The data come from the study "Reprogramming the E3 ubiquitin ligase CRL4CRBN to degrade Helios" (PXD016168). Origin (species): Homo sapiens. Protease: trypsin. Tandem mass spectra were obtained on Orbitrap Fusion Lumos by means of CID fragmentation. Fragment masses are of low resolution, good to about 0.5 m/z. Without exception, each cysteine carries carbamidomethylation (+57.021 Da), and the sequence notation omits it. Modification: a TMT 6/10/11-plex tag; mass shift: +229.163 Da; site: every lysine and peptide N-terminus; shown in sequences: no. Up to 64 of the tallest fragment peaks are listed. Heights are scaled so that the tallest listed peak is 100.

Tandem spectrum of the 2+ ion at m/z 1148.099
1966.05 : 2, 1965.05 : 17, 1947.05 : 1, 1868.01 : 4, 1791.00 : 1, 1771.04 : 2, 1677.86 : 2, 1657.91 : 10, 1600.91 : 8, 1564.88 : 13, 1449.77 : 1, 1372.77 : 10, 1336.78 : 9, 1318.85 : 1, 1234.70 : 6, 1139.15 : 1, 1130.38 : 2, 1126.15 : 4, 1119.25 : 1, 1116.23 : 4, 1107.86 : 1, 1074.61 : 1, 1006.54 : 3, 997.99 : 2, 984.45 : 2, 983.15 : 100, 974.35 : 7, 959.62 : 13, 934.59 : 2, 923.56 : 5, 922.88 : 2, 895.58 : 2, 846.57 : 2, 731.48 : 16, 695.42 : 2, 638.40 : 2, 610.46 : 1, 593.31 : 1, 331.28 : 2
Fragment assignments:
y6: 731.48
y7: 846.57
y8: 959.62
y12: 1372.77
y14: 1600.91
y15: 1657.91
y17: 1868.01
y18: 1965.05
y18^2: 983.15
b1: 331.28
b7: 923.56
b11: 1336.78
b13: 1564.88
y18-H2O: 1947.05
y18-H2O^2: 974.35
y18 M+1: 1966.05
Proposed peptide: TPPLGPMPNSDIDLSNLER
Conf.: confident
Next best: n/a
Modified residues: only the fixed ones | Theoretical neutral mass: 2294.1779 Da | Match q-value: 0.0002 | Protein: Large ribosomal subunit protein mL38 (MRPL38, Q96DV4) | Protein positions: 29-47 | Precursor neutral mass: 2294.183 Da